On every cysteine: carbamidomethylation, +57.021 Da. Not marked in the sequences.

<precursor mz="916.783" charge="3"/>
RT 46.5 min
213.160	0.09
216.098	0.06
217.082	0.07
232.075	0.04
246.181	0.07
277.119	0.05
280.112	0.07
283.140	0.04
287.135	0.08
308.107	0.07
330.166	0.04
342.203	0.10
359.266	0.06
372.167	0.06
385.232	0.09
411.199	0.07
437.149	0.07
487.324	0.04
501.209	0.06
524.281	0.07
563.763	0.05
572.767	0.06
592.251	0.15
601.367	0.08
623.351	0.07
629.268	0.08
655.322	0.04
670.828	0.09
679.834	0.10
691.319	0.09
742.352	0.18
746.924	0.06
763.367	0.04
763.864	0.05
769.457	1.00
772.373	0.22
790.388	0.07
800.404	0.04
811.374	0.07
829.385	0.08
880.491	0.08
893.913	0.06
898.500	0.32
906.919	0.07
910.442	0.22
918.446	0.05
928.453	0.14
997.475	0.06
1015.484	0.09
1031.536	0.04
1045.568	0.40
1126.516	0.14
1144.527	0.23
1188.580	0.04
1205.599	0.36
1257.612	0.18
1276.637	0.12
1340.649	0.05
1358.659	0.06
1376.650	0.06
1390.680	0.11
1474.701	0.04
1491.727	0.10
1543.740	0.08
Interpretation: not identified
Precursor neutral mass: 2747.327 Da

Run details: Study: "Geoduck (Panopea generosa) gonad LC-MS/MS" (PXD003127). Recorded for this sample: organism: Panopea generosa; material: gonad. Protein cleavage by trypsin. Run on Q Exactive, fragmented with HCD.